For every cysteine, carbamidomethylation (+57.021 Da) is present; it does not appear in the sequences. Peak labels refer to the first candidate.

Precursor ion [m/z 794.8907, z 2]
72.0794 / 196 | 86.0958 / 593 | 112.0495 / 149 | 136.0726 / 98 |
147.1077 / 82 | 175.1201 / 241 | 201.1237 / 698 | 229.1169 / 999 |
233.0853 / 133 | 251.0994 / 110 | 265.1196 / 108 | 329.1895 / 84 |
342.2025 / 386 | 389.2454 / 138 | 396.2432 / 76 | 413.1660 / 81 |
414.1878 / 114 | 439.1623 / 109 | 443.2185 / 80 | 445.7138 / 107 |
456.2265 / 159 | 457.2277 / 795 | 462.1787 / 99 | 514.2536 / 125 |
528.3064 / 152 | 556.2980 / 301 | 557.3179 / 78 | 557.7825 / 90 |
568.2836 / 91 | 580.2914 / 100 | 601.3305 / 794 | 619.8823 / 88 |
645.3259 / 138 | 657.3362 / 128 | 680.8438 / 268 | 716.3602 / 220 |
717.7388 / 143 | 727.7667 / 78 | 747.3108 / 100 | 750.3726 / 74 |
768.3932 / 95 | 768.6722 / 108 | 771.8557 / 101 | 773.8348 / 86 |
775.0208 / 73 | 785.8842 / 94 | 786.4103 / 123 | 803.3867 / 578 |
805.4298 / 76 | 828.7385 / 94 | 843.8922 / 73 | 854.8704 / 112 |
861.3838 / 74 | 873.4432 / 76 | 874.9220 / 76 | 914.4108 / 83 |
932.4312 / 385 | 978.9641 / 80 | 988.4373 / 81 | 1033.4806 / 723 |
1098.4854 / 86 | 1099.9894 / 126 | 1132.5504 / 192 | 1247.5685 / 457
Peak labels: 175.1201: y1 +R, 389.2454: y3 +TI, 601.3305: y5 +PD, 716.3602: y6 +D, 803.3867: y7 +S, 932.4312: y8 +E, 1033.4806: y9 +T, 1132.5504: y10 +V, 1247.5685: y11 +D, 680.8438: y12²⁺ +I, 229.1169: b2 +DI, 342.2025: b3 +I, 457.2277: b4 +D, 556.2980: b5 +V, 657.3362: b6 +T, 988.4373: b9 +ESD, 914.4108: y8-H2O, 557.7825: y10-H2O²⁺, 201.1237: a2, 528.3064: a5, 785.8842: precursor-H2O²⁺, 72.0794: imm V, 86.0958: imm L/I
Interpretation: DIIDVTESDPDTIR (confident)
Modified residues: none
Formula: C66H109N17O28
Calculated monoisotopic mass: 1587.7628 Da
Mass error: +2.5 ppm
Share of listed intensity explained: 68%
Bonds covered: 10 of 13
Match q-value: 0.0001
Source protein: Leucine--tRNA ligase (leuS, I3R1P3)
Order taken from the database: D1-I2, P10-D11, T12-I13

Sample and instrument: The analysed material came from Haloferax mediterranei ATCC 33500. Experimental condition: strain: R-4 (ATCC 33500); material: membrane fraction (detergent micelles); genotype: wild type; treatment: anaerobic with 50 mM nitrate (denitrifying); time: 6 days anaerobic incubation; medium: 20% salt water with 0.5% yeast extract; extract: Triton X-100 solubilised membrane proteins; method: reversed-phase peptide LC, positive ESI QTOF, Auto MS/MS. Peptides were produced with trypsin as the protease. These are CID spectra.